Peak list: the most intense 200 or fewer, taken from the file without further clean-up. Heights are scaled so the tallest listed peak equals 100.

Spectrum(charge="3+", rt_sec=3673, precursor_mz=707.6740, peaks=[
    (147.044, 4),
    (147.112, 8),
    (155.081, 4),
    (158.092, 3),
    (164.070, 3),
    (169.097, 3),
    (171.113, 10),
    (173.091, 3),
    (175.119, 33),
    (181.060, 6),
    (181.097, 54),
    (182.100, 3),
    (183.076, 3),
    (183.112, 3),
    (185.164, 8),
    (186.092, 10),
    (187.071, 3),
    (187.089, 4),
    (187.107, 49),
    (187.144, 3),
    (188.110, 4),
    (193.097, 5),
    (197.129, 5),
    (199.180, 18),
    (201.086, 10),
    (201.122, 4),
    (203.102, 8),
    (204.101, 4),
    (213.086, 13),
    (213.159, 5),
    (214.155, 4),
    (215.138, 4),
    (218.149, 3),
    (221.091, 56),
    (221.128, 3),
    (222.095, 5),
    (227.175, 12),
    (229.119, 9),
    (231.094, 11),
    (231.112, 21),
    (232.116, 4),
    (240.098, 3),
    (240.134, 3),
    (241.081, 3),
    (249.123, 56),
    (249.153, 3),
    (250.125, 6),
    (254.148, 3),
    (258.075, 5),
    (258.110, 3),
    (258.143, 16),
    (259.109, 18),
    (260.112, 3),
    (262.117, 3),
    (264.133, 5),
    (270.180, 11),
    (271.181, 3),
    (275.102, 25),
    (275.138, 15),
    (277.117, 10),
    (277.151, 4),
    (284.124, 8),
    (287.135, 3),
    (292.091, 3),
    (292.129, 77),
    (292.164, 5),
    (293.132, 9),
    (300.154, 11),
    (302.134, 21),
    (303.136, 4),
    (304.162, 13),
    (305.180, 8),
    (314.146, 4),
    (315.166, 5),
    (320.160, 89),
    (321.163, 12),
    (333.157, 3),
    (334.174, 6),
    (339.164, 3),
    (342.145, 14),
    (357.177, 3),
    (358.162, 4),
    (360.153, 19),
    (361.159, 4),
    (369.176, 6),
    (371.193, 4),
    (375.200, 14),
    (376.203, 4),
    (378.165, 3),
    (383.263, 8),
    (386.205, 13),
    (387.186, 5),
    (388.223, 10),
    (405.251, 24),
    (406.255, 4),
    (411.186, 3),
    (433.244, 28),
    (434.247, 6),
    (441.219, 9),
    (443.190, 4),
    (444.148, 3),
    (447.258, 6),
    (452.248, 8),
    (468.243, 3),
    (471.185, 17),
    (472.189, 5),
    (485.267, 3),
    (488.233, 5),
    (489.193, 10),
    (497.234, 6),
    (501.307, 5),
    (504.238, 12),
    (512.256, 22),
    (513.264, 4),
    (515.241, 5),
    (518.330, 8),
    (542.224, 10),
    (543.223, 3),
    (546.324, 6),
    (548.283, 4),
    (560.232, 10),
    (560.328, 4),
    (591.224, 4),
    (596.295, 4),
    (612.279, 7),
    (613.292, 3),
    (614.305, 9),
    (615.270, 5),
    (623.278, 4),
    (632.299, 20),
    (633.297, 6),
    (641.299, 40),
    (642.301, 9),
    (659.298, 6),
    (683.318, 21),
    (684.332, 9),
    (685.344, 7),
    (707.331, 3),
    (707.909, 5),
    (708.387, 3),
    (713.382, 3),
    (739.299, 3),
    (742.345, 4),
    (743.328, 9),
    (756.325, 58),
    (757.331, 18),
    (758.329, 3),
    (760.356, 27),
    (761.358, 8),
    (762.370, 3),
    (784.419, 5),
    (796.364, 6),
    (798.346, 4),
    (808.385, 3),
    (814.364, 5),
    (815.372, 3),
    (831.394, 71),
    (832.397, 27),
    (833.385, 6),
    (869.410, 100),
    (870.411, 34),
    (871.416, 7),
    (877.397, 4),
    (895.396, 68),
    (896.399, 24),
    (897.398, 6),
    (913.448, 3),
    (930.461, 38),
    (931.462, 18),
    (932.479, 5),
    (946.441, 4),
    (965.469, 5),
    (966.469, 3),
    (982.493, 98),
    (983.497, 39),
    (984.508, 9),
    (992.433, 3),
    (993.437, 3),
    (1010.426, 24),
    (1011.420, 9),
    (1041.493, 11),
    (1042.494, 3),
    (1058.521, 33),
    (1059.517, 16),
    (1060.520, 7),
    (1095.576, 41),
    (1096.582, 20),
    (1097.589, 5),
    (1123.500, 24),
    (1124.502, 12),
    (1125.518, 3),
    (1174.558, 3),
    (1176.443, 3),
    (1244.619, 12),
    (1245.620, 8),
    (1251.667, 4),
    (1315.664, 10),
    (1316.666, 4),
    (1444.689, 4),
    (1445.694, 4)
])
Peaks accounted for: {"175.119": "y1", "304.162": "y2", "375.200": "y3", "504.238": "y4", "632.299": "y5", "760.356": "y6", "831.394": "y7", "930.461": "y8", "1058.521": "y9", "1244.619": "y10", "1315.664": "y11", "1444.689": "y12", "277.117": "b2", "378.165": "b3", "877.397": "b8", "158.092": "y1-NH3", "287.135": "y2-NH3", "615.270": "y5-NH3", "742.345": "y6-H2O", "743.328": "y6-NH3", "814.364": "y7-NH3", "1041.493": "y9-NH3", "614.305": "y10-NH3(2+)", "259.109": "b2-H2O", "360.153": "b3-H2O", "489.193": "b4-H2O", "560.232": "b5-H2O", "659.298": "b6-H2O", "249.123": "a2", "284.124": "int(TEA-H2O)", "300.154": "int(EAV)", "302.134": "int(TEA)", "369.176": "int(EAK[Carboxymethyl]-H2O)", "371.193": "int(AVEA)", "386.205": "int(AK[Carboxymethyl]Q)", "387.186": "int(EAK[Carboxymethyl])", "485.267": "int(AK[Carboxymethyl]QV)", "515.241": "int(EAK[Carboxymethyl]Q)", "250.125": "a2 M+1", "260.112": "b2-H2O M+1", "303.136": "int(TEA) M+1", "361.159": "b3-H2O M+1", "376.203": "y3 M+1", "633.297": "y5 M+1", "761.358": "y6 M+1", "815.372": "y7-NH3 M+1", "832.397": "y7 M+1", "931.462": "y8 M+1", "1042.494": "y9-NH3 M+1", "1059.517": "y9 M+1", "1060.520": "y9 M+2", "1245.620": "y10 M+1", "1316.666": "y11 M+1", "1445.694": "y12 M+1"}
Best candidate: EFTEAVEAK[Carboxymethyl]QVAQQEAER
Confidence: 75%
Neutral mass: 2120.000 Da

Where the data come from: The study's record names Caenorhabditis elegans and Homo sapiens. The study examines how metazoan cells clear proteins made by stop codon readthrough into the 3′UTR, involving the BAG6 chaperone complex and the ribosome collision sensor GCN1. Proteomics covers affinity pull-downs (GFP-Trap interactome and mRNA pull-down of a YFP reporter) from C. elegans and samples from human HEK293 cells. Proteolytic enzyme: trypsin. Fragmentation: HCD; instrument: Q Exactive HF.